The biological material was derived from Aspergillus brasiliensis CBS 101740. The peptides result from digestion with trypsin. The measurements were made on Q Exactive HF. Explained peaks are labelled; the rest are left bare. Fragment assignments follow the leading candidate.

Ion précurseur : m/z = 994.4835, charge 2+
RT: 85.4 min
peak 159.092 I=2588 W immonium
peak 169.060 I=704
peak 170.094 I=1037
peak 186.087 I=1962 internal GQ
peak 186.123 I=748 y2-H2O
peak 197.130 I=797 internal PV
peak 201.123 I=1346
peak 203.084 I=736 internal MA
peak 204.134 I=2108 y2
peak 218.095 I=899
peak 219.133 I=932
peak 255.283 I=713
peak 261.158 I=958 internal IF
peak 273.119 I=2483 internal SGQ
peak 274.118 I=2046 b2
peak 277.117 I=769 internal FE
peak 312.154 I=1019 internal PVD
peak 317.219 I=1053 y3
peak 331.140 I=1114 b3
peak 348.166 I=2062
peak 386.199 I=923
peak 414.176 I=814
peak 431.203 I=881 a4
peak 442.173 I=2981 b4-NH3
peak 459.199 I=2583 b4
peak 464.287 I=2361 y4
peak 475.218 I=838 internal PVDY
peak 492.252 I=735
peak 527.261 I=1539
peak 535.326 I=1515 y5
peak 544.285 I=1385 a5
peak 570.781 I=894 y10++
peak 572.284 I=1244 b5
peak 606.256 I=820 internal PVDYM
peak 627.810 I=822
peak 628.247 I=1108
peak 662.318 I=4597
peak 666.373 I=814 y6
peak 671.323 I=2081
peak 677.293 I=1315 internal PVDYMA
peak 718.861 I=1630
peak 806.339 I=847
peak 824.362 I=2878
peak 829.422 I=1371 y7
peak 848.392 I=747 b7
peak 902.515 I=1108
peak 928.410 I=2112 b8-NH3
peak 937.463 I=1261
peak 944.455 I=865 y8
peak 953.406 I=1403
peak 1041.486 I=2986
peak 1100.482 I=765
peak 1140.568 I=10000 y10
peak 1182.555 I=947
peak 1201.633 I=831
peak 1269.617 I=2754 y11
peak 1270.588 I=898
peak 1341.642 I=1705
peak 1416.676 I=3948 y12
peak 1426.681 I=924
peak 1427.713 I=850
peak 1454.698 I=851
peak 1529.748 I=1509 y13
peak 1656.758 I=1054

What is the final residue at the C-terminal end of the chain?
Lysine, symbol K.

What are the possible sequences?
#1 WSGQIFEPVDYMAFIGK - confident, 99%

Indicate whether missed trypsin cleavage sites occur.
There are none.

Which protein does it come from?
Rieske domain-containing protein (ASPBRDRAFT_43625, A0A1L9UKJ0), residues 350 to 366.

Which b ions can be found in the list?
b2, b3, b4, b5 and b7.

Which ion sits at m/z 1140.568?
m/z 1140.568 is assigned as y10, that is, the last 10 residues (PVDYMAFIGK), charge 1+.